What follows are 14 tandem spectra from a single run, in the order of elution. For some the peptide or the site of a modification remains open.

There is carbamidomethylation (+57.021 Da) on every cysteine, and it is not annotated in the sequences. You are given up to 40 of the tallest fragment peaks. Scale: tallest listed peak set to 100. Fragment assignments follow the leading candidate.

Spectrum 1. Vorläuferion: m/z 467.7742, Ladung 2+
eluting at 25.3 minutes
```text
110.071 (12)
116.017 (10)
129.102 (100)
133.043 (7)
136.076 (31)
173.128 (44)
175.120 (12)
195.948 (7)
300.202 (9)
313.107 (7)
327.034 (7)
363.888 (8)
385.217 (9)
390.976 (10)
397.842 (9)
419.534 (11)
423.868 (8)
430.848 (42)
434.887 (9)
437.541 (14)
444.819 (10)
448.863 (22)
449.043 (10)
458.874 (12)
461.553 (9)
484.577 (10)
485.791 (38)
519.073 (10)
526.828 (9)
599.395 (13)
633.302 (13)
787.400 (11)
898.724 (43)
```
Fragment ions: -
Interpretation: unidentified
Measured neutral mass: 933.534 Da

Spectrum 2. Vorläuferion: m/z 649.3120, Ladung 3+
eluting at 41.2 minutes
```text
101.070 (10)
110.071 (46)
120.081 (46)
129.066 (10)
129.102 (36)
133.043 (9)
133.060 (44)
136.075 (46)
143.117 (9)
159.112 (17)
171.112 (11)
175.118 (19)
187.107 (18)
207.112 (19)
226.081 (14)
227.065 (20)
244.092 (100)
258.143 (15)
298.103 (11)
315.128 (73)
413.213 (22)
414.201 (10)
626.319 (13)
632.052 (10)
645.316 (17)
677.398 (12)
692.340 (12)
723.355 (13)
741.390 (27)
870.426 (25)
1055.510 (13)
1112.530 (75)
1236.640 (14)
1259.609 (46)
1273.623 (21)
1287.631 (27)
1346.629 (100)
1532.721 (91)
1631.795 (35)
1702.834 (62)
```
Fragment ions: 244.092 = b2 | 1346.629 = y13 | 1532.721 = y15 | 1112.530 = y11 | 315.128 = b3 | 1702.834 = y17 | 110.071 = imm H | 120.081 = imm F | 1259.609 = y12 | 129.102 = y1-H2O | 1631.795 = y16 | 741.390 = y7 | 870.426 = y8 | 413.213 = y3 | 227.065 = b2-NH3 | 207.112 = y3 2+ | 187.107 = internal-VS | 159.112 = internal-VS-CO | 258.143 = y2-H2O | 226.081 = b2-H2O | 1055.510 = y10 | 723.355 = y14 2+ | 298.103 = b3-NH3 | 171.112 = internal-AV | 414.201 = b4 | 101.070 = imm Q | 143.117 = internal-AV-CO
Interpretation: DQAVSVSFGGQEGSALHEK
P(correct): 99%
Measured neutral mass: 1944.914 Da

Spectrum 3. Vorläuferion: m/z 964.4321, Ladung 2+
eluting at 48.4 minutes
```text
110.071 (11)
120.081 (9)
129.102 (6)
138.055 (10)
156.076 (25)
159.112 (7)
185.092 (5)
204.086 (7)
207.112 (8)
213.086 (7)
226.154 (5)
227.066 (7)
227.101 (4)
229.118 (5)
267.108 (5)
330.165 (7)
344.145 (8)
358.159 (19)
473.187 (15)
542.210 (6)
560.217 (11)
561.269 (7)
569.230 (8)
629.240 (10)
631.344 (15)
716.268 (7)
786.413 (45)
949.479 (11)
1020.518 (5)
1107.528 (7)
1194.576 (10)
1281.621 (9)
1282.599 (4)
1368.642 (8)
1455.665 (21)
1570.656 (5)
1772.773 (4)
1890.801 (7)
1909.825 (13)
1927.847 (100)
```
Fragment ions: 1927.847 = precursor | 786.413 = y6 | 156.076 = y1 | 1455.665 = y13 | 358.159 = b3 | 631.344 = internal-PKYLE | 473.187 = b4 | 949.479 = y7 | 110.071 = imm H | 560.217 = b5 | 1194.576 = y10 | 629.240 = b6-H2O | 1281.621 = y11 | 344.145 = internal-DLD | 1368.642 = y12 | 330.165 = a3 | 227.066 = b2-H2O | 1107.528 = y9 | 716.268 = b7-H2O | 561.269 = y4 | 542.210 = b5-H2O | 229.118 = internal-DL | 226.154 = internal-PK | 1020.518 = y8 | 267.108 = y2-H2O | 1772.773 = b16
Interpretation: [Acetyl]-SDLDSSSSSAYPKYLEH
P(correct): 99%
Protein's organism: Mus musculus
Measured neutral mass: 1926.850 Da

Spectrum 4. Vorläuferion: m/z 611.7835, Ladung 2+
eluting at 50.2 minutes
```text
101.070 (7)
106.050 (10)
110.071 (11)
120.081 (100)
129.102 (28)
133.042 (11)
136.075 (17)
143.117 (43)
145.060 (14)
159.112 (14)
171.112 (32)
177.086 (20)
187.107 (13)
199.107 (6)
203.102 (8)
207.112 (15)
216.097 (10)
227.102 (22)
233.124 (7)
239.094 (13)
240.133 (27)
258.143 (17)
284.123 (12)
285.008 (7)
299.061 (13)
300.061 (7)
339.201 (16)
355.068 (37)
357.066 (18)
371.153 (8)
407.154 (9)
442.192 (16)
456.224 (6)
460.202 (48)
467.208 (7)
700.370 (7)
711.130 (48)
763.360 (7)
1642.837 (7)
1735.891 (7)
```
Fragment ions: 120.081 = imm F | 460.202 = y5 | 143.117 = a2 | 171.112 = b2 | 240.133 = b3-H2O | 227.102 = internal-PE | 177.086 = y2 | 258.143 = b3 | 442.192 = y5-H2O | 339.201 = b4-H2O | 159.112 = internal-VS-CO | 187.107 = internal-VS | 284.123 = internal-PEG | 216.097 = y3-H2O | 106.050 = y1 | 407.154 = internal-SFGD | 763.360 = b8 | 199.107 = internal-PE-CO
Interpretation: AVSVSFGDPEGAS
P(correct): 70%
Alternatives: AVSVSFGDPEGSA (15%)
The fragments do not clearly separate these candidates.
Measured neutral mass: 1221.552 Da

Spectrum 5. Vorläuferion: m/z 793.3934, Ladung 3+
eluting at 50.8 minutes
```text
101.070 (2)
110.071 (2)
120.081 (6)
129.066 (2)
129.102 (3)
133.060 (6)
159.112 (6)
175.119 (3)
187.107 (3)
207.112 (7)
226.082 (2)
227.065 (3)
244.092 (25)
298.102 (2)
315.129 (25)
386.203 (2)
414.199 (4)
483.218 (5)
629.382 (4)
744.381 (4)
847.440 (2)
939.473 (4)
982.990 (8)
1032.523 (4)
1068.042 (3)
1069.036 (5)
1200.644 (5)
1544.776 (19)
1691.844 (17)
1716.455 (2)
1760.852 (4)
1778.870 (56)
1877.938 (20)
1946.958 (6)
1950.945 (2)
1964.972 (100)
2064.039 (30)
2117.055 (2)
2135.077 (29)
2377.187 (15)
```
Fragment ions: 1964.972 = y19 | 1778.870 = y17 | 2064.039 = y20 | 2135.077 = y21 | 244.092 = b2 | 315.129 = b3 | 1877.938 = y18 | 1544.776 = y15 | 1691.844 = y16 | 982.990 = y19 2+ | 120.081 = imm F | 159.112 = internal-VS-CO | 1946.958 = y19-H2O | 1200.644 = y11 | 483.218 = b5-H2O | 1032.523 = y20 2+ | 629.382 = y5 | 1760.852 = y17-H2O | 939.473 = y18 2+ | 744.381 = y14 2+ | 414.199 = b4 | 227.065 = b2-NH3 | 1068.042 = y21 2+ | 175.119 = y1 | 187.107 = internal-VS | 101.070 = imm Q | 2117.055 = y21-H2O | 298.102 = b3-NH3 | 226.082 = b2-H2O | 386.203 = a4
Interpretation: DQAVSVSFGGTEGSALQDVAQRR
P(correct): 99%
Measured neutral mass: 2377.158 Da

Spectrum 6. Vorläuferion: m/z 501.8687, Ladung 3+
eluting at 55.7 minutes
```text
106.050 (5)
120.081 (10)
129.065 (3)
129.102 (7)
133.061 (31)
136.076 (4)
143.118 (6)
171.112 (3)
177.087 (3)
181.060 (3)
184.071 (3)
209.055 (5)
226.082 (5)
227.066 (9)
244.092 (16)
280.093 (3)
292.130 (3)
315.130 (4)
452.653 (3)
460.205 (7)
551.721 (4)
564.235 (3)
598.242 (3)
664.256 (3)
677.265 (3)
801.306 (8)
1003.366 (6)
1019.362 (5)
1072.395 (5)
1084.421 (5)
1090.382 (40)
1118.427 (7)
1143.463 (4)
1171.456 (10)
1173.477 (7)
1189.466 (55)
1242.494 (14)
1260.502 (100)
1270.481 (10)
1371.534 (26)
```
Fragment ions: 1260.502 = y13 | 244.092 = b3 | 1242.494 = b13 | 1173.477 = y12 | 1084.421 = y11-H2O | 226.082 = b3-H2O | 136.076 = imm Y | 129.065 = b2 | 664.256 = y7-H2O | 292.130 = internal-YAG
Interpretation: GADSAEYAGSSVM[Oxidation]AGD
P(correct): 55%
Alternatives: QDALGMDPMMEHE (15%); another sequence or form (30%)
The fragments do not clearly separate these candidates.
Measured neutral mass: 1502.584 Da

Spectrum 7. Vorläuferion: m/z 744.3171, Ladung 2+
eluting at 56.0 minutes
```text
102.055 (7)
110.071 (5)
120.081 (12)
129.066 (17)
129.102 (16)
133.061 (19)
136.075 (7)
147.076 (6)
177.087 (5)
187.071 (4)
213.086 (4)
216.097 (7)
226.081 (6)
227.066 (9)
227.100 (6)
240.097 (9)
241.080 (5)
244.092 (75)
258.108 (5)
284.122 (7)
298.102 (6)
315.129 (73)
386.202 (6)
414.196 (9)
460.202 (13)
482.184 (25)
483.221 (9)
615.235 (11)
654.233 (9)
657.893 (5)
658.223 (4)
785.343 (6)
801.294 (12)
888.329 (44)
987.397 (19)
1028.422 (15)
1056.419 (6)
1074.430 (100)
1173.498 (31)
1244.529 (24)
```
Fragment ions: 1074.430 = y10 | 987.397 = y9 | 414.196 = b4 | 483.221 = b5-H2O | 136.075 = imm Y | 216.097 = b2 | 785.343 = y7 | 386.202 = a4 | 1056.419 = y10-H2O | 177.087 = y2
Interpretation: TNPTSSDSYSDRAS
P(correct): 90%
Protein's organism: Mus musculus
Measured neutral mass: 1486.620 Da

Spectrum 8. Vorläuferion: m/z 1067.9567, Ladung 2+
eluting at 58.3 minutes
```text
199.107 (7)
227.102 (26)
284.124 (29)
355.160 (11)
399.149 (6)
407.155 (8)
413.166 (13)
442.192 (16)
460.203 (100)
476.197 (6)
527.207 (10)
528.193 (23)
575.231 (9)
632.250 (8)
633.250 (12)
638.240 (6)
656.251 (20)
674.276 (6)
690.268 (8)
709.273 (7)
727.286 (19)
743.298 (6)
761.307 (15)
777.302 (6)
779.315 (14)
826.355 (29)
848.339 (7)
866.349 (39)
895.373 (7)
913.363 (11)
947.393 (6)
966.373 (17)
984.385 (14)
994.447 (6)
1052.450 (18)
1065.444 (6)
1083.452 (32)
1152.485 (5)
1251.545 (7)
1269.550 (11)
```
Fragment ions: 460.203 = y5 | 866.349 = y9 | 1083.452 = b10 | 284.124 = internal-PGE | 227.102 = internal-PE | 528.193 = internal-PGEED | 656.251 = internal-PGEEDQ | 1052.450 = y11 | 966.373 = b9-H2O | 442.192 = y5-H2O | 761.307 = y8-H2O | 984.385 = b9 | 779.315 = y8 | 413.166 = internal-PGEE | 355.160 = b3 | 1269.550 = b12 | 575.231 = y6 | 632.250 = y7 | 407.155 = internal-SFGD | 1251.545 = b12-H2O | 199.107 = internal-PE-CO | 848.339 = y9-H2O | 1065.444 = b10-H2O | 399.149 = internal-GDPE | 1152.485 = b11-H2O
Interpretation: EQPGEEDQAVSVSFGDPEGAS
P(correct): 65%
Alternatives: EQPGEEDQAVSVSFGDPEGSA (20%); another sequence or form (15%)
The fragments do not clearly separate these candidates.
Measured neutral mass: 2133.899 Da

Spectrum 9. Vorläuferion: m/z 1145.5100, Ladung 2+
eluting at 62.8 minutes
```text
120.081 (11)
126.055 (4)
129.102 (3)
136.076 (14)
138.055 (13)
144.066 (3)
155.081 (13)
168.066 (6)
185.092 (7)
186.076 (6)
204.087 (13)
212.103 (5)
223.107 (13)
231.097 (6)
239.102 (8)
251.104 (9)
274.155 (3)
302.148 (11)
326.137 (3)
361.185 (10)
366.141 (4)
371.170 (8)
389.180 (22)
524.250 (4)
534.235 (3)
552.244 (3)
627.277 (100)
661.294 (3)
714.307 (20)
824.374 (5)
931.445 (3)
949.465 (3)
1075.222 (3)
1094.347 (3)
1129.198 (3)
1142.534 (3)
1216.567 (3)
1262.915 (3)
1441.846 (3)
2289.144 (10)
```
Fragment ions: 627.277 = y6 | 389.180 = internal-SPGF | 714.307 = y7 | 136.076 = imm Y | 223.107 = internal-YS-CO | 155.081 = internal-PG | 120.081 = imm F | 302.148 = internal-PGF | 251.104 = internal-YS | 239.102 = y2 | 185.092 = b2-H2O | 824.374 = b9 | 326.137 = y3 | 552.244 = internal-PGFSY
Interpretation: TTSGYSGGLSSSYGGLTSPGFSYG
P(correct): 60%
Alternatives: another sequence or form (40%)
Measured neutral mass: 2289.005 Da

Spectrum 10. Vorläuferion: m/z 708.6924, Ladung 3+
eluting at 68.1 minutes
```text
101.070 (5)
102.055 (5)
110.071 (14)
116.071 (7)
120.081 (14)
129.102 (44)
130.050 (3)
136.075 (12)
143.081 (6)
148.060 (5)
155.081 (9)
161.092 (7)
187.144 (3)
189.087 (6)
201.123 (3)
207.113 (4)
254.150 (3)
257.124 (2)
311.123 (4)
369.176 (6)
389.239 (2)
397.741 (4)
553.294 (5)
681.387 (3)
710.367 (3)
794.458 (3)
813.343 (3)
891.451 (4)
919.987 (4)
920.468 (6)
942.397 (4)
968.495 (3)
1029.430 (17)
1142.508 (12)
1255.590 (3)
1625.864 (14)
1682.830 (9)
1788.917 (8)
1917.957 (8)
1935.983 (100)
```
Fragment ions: 1935.983 = y17 | 1029.430 = y8 | 136.075 = imm Y | 1142.508 = y9 | 1682.830 = y14 | 155.081 = internal-PG | 1917.957 = y17-H2O | 161.092 = a2 | 189.087 = b2 | 369.176 = internal-PGVD | 102.055 = imm E | 101.070 = imm Q | 553.294 = internal-PGVDLA | 148.060 = y1 | 311.123 = y2 | 891.451 = y15 2+ | 942.397 = y7 | 201.123 = internal-LS | 254.150 = internal-PGV | 968.495 = y17 2+ | 1255.590 = y10 | 130.050 = y1-H2O
Interpretation: STPGVDLAKILSEMRSQYE
P(correct): 99%
Protein's organism: Mus musculus
Measured neutral mass: 2123.055 Da

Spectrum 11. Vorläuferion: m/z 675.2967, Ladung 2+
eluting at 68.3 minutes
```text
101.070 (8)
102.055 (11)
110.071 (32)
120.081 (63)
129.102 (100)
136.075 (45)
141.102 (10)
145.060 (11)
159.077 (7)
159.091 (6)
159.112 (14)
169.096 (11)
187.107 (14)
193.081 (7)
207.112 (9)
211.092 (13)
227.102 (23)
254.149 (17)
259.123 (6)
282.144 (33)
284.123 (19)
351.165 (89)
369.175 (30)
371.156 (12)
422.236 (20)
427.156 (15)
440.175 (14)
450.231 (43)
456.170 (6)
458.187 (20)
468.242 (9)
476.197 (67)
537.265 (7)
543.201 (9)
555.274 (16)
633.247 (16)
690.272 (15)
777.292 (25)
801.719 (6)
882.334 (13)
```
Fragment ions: 351.165 = b4-H2O | 476.197 = y5 | 120.081 = imm F | 450.231 = b5-H2O | 282.144 = b3 | 369.175 = b4 | 227.102 = internal-PE | 458.187 = y5-H2O | 284.123 = internal-PEG | 254.149 = a3 | 555.274 = b6 | 187.107 = internal-VS | 159.112 = internal-VS-CO | 371.156 = internal-PEGS | 169.096 = internal-VS-H2O | 102.055 = imm E | 145.060 = internal-GS | 468.242 = b5 | 101.070 = imm Q | 193.081 = y2 | 537.265 = b6-H2O
Interpretation: [Gln->pyro-Glu]-QAVSVSFGDPEGSS
P(correct): 90%
Measured neutral mass: 1348.579 Da

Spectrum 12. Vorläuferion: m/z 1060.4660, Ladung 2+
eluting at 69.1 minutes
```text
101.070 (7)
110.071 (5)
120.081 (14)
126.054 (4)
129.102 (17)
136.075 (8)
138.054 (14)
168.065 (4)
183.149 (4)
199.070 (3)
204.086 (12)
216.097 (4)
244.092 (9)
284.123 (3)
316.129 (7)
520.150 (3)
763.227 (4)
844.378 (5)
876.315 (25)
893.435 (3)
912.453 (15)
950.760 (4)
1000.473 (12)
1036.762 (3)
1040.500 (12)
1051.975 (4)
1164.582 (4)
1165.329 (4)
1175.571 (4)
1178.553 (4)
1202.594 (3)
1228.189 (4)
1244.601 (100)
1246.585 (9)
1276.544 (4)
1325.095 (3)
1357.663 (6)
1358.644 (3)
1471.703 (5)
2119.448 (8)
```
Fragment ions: 1244.601 = y10 | 876.315 = b8 | 120.081 = imm F | 1000.473 = y8 | 244.092 = internal-EN | 316.129 = y2-NH3 | 101.070 = imm Q | 1357.663 = y11 | 844.378 = y7 | 1471.703 = y12 | 1276.544 = b11 | 763.227 = b7 | 216.097 = internal-EN-CO | 284.123 = internal-PEG | 520.150 = b5
Interpretation: DDSDSENLPFRPEGLDQW
P(correct): 90%
Protein's organism: Mus musculus
Measured neutral mass: 2118.917 Da

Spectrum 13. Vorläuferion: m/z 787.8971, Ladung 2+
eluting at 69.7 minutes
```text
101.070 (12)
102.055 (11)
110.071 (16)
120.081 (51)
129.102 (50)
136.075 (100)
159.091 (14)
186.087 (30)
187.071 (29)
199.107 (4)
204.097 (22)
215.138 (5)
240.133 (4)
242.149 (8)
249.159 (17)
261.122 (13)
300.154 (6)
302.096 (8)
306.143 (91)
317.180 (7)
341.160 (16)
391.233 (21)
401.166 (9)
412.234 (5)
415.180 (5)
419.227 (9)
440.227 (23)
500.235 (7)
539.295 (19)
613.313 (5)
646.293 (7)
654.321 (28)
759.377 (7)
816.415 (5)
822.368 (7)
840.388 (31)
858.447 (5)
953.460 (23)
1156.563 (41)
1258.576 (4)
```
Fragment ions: 136.075 = imm Y | 306.143 = b3 | 1156.563 = y11 | 186.087 = y2-H2O | 187.071 = y2-NH3 | 654.321 = internal-PGWVVD | 440.227 = internal-PGWV | 204.097 = y2 | 391.233 = a4 | 539.295 = internal-PGWVV | 341.160 = internal-PGW | 159.091 = imm W | 101.070 = imm Q | 102.055 = imm E | 419.227 = b4 | 401.166 = internal-VDGE | 302.096 = internal-DGE | 242.149 = internal-IQ | 317.180 = y3 | 759.377 = b7 | 300.154 = y3-NH3 | 415.180 = internal-DGEI | 858.447 = b8
Interpretation: AAYIPGWVVDGEIQG
P(correct): 90%
Measured neutral mass: 1573.780 Da

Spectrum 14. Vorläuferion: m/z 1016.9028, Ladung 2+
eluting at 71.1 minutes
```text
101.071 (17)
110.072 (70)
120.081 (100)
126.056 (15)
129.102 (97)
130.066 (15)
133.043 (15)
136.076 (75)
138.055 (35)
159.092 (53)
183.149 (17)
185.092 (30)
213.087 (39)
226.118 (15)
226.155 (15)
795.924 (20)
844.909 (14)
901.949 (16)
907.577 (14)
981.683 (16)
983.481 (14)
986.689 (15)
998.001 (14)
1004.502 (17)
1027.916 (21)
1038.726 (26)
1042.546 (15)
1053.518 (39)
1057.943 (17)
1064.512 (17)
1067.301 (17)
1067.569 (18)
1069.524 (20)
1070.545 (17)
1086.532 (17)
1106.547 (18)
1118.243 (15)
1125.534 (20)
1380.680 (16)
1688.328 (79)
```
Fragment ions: -
Interpretation: no peptide assigned
Measured neutral mass: 2031.791 Da

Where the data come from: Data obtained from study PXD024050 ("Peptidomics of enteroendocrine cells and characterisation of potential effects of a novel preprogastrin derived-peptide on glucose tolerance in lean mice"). The sample was sourced from Mus musculus. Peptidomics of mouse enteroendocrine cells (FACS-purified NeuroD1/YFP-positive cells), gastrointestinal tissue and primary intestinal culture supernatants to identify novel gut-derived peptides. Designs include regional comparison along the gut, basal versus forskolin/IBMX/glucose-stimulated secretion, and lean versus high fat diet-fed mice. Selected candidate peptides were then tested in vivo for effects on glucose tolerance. The experiment did not involve protease digestion of the sample. Instrument = Q Exactive.